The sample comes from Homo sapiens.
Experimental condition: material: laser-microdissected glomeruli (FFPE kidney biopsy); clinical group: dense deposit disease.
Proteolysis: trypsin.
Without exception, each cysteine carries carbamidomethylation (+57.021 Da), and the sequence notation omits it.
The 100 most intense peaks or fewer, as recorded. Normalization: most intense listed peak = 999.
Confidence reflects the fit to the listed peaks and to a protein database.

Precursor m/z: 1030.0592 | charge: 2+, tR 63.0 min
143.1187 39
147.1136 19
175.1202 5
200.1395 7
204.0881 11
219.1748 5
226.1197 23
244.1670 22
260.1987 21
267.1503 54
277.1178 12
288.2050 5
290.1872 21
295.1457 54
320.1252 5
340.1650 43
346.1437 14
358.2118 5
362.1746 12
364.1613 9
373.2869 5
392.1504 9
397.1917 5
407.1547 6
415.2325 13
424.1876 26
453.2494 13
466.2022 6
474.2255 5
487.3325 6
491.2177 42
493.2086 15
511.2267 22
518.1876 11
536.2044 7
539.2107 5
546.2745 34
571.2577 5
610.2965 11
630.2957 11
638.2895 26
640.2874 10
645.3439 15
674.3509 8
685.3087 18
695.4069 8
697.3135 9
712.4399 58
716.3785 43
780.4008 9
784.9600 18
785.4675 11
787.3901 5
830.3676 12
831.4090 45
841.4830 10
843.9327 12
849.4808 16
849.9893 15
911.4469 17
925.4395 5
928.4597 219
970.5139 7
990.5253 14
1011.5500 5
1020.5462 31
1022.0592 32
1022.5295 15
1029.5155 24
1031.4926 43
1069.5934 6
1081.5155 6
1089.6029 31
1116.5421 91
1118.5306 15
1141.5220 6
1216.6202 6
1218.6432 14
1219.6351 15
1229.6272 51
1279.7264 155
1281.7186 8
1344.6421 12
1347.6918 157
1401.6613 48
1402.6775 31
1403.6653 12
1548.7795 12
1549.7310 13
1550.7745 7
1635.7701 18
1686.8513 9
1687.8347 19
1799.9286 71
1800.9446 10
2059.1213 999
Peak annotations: 147.1136 y1, 260.1987 y2, 340.1650 internal PQN, 362.1746 b3, 373.2869 y3, 392.1504 internal FDE, 453.2494 internal PQNL, 487.3325 y4, 491.2177 b4, 638.2895 b5, 674.3509 b11^2, 695.4069 y6-NH3, 712.4399 y6, 780.4008 b6, 784.9600 y13^2, 785.4675 y13^2 isotope, 841.4830 y7, 843.9327 b14^2, 849.4808 y14^2, 849.9893 y14^2 isotope, 990.5253 b8, 1069.5934 y9, 1089.6029 b9, 1218.6432 b10, 1279.7264 y11, 1347.6918 b11, 1686.8513 b14, 1799.9286 b15, 1800.9446 b15 isotope, 2059.1213 p
Call: VFDEFK(+14.02)PLVEEPQNLIK
Probability correct: 90%
Alternative assignments: n/a
Mods: methylation on K6
Chemical formula: C97H151N21O28
Calculated mass: 2058.1037 Da
Precursor error: +0.1 ppm
From protein: Albumin (ALB, P02768)
Location: 397-413
Measured neutral mass: 2058.104 Da
Residues the ladder does not order: V1-D3, P7-L8, P12-Q13